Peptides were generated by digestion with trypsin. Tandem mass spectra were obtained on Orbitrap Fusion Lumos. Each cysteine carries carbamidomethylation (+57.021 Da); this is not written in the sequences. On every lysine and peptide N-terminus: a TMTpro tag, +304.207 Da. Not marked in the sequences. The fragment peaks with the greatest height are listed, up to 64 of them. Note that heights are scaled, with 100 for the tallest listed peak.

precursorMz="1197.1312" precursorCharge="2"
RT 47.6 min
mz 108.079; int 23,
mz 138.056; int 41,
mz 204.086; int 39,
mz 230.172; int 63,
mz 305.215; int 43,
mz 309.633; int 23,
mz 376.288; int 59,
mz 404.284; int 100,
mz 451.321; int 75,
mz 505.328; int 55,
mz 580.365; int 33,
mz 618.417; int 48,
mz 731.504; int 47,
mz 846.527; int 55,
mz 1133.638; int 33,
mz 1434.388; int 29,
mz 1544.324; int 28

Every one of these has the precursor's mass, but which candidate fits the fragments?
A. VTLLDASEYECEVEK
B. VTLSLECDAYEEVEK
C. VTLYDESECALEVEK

Answer: A
Per candidate, the matched b and y ions number 8 for A, 5 for B and 5 for C.

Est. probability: 99%
Identified fragments: {"404.284": "b1", "451.321": "y1", "376.288": "a1", "846.527": "b5", "505.328": "b2", "618.417": "b3", "731.504": "b4", "305.215": "cleaved tag", "1133.638": "b8", "580.365": "y2"}